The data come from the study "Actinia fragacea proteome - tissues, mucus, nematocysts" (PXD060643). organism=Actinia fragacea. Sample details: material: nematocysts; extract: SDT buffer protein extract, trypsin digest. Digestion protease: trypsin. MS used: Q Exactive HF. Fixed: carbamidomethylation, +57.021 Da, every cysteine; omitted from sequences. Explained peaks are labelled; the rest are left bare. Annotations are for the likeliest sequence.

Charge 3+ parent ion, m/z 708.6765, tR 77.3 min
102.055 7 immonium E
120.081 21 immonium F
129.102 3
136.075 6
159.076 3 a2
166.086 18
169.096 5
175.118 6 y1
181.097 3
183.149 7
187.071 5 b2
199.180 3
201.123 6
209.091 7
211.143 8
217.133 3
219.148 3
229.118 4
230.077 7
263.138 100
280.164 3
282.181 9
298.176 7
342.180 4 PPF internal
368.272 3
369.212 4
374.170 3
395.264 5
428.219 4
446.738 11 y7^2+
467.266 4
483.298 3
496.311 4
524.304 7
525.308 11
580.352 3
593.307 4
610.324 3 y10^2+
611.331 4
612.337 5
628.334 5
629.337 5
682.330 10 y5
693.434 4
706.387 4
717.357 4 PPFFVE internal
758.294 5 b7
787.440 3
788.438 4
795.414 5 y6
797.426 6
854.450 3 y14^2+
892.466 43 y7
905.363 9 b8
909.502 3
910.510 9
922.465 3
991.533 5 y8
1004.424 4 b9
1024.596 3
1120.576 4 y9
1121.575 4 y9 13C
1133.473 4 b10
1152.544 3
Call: ADDDPPFFVEVPLCSIFR (confident)
PTMs: only the fixed ones | Precursor mass error: +2.0 ppm | Explained intensity: 33% | Bonds covered: 10 of 17 | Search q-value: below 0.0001 | Observed mass: 2123.008 Da | Order not fixed by the main ion series: A1-D2, P5-F7, C14-F17